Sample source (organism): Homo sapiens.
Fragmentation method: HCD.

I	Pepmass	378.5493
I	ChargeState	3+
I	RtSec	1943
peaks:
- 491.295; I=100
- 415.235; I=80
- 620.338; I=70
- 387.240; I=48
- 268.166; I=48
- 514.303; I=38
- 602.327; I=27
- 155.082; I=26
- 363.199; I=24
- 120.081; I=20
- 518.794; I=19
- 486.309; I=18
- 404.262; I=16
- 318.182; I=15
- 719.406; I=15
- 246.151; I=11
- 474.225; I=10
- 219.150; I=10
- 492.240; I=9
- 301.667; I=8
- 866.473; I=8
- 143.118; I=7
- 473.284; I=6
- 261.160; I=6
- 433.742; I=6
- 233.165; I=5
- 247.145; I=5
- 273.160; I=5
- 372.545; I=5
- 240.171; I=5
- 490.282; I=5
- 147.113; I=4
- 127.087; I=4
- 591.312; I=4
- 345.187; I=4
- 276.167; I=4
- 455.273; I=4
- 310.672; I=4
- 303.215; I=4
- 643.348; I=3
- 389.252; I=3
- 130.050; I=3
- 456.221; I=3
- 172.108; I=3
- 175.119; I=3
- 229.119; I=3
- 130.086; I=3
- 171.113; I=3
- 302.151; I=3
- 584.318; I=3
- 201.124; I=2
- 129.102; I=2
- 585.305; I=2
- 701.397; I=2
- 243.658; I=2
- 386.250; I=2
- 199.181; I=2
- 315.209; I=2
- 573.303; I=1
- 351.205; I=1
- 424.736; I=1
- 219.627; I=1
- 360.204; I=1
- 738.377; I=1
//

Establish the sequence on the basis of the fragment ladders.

Precursor neutral mass is 1132.626 Da (m/z 378.5493, charge state 3+).

The y ions, taken from the C-terminus, build up from water plus a proton (19.018):
y1 147.113: +128.095 = K
y2 303.215: +156.102 = R
y3 404.262: +101.047 = T
y4 491.295: +87.033 = S
y5 620.338: +129.043 = E
y6 719.406: +99.068 = V
y7 866.473: +147.067 = F
End of the y ladder to MH+: 267.16 = a gap, left open

Reading the b ions from the N-terminus, with a proton (1.007) as the start:
b2 155.082: +154.075 = a gap consistent with G + P
b3 268.166: +113.084 = L/I
b4 415.235: +147.069 = F
b5 514.303: +99.068 = V
b6 643.348: +129.045 = E

Result: <154.075>LFVESTRK, incomplete where a mass is shown. L = Leu or Ile.

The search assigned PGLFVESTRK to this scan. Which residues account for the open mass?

PG accounts for the 154.075 gap (calc. 154.074).
Calculated mass 1132.624 Da; observed 1132.626 Da.

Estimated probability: 99%
Matched peaks: [(491.295, "y4"), (415.235, "b4"), (620.338, "y5"), (387.240, "y3-NH3"), (268.166, "b3"), (514.303, "b5"), (602.327, "y5-H2O"), (155.082, "b2"), (120.081, "F immonium"), (518.794, "y9^2+"), (486.309, "a5"), (404.262, "y3"), (318.182, "internal GLF"), (719.406, "y6"), (246.151, "y4^2+"), (219.150, "internal FV-CO"), (301.667, "y5-H2O^2+"), (866.473, "y7"), (143.118, "internal GL-CO"), (473.284, "y4-H2O"), (261.160, "internal LF"), (433.742, "y7^2+"), (233.165, "internal LF-CO"), (247.145, "internal FV"), (372.545, "prec-H2O^3+"), (240.171, "a3"), (490.282, "y8^2+"), (147.113, "y1"), (127.087, "a2"), (345.187, "internal STR"), (310.672, "y5^2+"), (303.215, "y2"), (643.348, "b6"), (229.119, "internal VE"), (130.086, "y1-NH3"), (171.113, "internal GL"), (201.124, "internal VE-CO"), (129.102, "y1-H2O"), (701.397, "y6-H2O"), (386.250, "y3-H2O"), (351.205, "y6-H2O^2+"), (424.736, "y7-H2O^2+"), (360.204, "y6^2+")]